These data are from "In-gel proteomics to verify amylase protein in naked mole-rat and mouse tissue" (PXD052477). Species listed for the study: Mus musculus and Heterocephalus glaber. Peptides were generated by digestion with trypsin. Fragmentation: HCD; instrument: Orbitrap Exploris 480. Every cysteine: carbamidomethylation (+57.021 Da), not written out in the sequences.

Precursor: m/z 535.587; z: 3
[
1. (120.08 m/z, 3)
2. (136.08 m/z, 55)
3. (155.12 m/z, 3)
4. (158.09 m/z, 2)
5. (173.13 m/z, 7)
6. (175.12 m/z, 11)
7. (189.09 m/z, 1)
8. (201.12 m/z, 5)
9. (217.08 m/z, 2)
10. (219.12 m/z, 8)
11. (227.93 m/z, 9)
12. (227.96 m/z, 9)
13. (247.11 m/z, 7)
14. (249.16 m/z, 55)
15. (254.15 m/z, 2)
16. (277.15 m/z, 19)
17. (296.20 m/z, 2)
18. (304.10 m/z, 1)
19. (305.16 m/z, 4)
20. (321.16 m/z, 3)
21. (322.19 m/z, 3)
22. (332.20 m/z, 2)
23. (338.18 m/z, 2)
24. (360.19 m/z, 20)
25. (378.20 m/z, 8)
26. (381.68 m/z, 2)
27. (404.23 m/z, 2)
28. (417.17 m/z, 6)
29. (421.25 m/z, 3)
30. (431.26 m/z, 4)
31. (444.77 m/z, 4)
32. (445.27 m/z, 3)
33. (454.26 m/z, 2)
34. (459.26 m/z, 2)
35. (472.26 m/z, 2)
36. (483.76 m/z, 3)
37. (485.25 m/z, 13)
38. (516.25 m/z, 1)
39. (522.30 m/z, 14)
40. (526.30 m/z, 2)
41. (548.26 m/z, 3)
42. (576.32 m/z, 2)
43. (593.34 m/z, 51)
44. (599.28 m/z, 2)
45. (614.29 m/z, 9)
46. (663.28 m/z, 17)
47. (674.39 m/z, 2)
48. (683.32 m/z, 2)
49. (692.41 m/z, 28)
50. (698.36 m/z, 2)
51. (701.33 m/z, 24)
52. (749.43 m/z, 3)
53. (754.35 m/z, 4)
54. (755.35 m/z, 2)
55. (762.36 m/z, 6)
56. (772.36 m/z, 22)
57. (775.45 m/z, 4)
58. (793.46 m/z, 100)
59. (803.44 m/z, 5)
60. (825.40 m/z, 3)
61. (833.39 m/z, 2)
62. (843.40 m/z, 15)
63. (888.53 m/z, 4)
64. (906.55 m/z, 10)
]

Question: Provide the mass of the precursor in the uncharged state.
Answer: 1603.739 Da, which is the difference m/z − 1.00728 multiplied by 3.

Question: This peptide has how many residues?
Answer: 14 residues in total.

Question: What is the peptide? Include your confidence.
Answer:
1) M(+15.99)VIGMDVAASEFYR, probability 0.99

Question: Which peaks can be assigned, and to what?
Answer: immonium Y = 136.08, y5 = 701.33, y6 = 772.36, b3 = 360.19, b6 = 663.28, y7 = 843.40, y3 = 485.25, y1 = 175.12, y4 = 614.29, a2 = 219.12, b2 = 247.11, b7 = 762.36, y6-18 = 754.35, immonium F = 120.08, b5 = 548.26, y2-17 = 321.16, y7-18 = 825.40, y2 = 338.18, b3-64 = 296.20, y5-18 = 683.32, y1-17 = 158.09, b6-64 = 599.28, b8 = 833.39, a3 = 332.20, b7-64 = 698.36, GMD internal = 304.10

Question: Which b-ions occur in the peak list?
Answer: b2, b3, b5, b6, b7 and b8.

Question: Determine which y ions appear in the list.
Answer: y1, y2, y3, y4, y5, y6 and y7.

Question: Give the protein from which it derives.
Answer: Gamma-enolase (Eno2, P17183, Mus musculus), residues 240 to 253.